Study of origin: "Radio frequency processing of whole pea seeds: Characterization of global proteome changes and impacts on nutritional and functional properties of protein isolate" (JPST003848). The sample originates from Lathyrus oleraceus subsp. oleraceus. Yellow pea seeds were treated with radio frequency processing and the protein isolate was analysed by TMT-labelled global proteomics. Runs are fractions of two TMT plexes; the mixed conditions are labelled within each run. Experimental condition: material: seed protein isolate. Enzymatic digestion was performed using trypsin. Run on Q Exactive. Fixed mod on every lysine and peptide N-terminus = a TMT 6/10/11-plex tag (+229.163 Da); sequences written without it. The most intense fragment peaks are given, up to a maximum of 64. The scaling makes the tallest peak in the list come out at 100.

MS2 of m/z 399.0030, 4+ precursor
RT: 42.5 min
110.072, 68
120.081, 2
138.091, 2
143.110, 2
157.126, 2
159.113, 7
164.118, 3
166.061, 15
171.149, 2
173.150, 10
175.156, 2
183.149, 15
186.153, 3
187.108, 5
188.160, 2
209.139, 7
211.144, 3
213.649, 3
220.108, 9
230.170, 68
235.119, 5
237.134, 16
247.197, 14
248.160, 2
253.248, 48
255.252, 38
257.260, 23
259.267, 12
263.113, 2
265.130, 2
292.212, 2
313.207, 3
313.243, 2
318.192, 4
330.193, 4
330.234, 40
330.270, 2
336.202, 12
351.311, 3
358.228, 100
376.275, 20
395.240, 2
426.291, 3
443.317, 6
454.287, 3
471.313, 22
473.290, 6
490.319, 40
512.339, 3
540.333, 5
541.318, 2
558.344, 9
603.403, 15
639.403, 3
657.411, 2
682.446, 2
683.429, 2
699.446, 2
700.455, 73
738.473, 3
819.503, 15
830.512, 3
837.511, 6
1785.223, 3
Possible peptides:
1. QLSVVHPINK, 0.99
Elemental formula: C67[13C]8H127N17[15N]2O18 | Bond coverage: 9 of 9 | Residues whose order the peaks leave open: none
Annotation: H immonium (110.072), int. SV-CO (159.113), int. PI-CO (183.149), int. SV (187.108), int. VH-CO (209.139), int. PI (211.144), cleaved tag (230.170), int. HP (235.119), int. VH (237.134), a(1) (330.234), int. VVH (336.202), b(1) (358.228), y(1) (376.275), a(2) (443.317), b(2)-NH3 (454.287), b(2) (471.313), y(2)-NH3 (473.290), y(2) (490.319), b(3)-H2O (540.333), b(3)-NH3 (541.318), b(3) (558.344), y(3) (603.403), b(4)-H2O (639.403), b(4) (657.411), y(4)-H2O (682.446), y(4)-NH3 (683.429), y(4) (700.455), b(5)-H2O (738.473), y(5) (837.511)